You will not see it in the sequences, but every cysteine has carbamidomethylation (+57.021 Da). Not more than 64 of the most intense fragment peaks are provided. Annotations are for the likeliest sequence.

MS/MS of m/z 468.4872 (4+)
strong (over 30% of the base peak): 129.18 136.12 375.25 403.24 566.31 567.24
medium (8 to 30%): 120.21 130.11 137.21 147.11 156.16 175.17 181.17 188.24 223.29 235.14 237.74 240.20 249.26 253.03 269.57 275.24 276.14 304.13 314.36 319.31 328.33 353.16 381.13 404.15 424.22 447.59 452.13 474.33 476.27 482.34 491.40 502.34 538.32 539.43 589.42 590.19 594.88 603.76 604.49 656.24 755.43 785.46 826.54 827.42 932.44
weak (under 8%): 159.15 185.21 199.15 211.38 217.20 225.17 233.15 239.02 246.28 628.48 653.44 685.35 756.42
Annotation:
147.11,y1
275.24,y2
755.43,y6
826.54,y7
482.34,y8^2
603.76,y11^2
653.44,y12^2
304.13,b2
403.24,b3
566.31,b4
129.18,y1-H2O
375.25,a3
276.14,a2 or y4^2
136.12,Y immonium
404.15,b3 isotope
567.24,b4 isotope
756.42,y6 isotope
827.42,y7 isotope
Best candidate: M[+15.9949]RVYVGADHAGFEFKK (99%)
Chemical formula: C85H127N23O23S; Monoisotopic mass: 1869.9196 Da; Share of listed intensity explained: 47%; Bonds covered: 9 of 15; From protein: Ribose-5-phosphate isomerase B (MSMEI_4566, I7FQK1); Taxon: Mycolicibacterium smegmatis; Precursor neutral mass: 1869.920 Da; Stretches of unproven order: M1-R2, G6-D8, G11-F14

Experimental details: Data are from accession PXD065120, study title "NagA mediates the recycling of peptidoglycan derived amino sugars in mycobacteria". The sample material stems from Mycolicibacterium smegmatis. Cells grown in 7H9 to OD600 0.8, lysed by lysozyme, bead-beating and sonication; proteins run briefly on SDS-PAGE, in-gel trypsin digestion; nanoLC on Orbitrap Fusion, HCD, label-free. Sample details: material: whole cells; medium: Middlebrook 7H9; time: mid-exponential phase (OD600 0.8); genotype: wild type. Digestion enzyme: trypsin. Which instrument? Orbitrap Fusion. Low-resolution MS/MS; allow 0.5 m/z on fragment masses.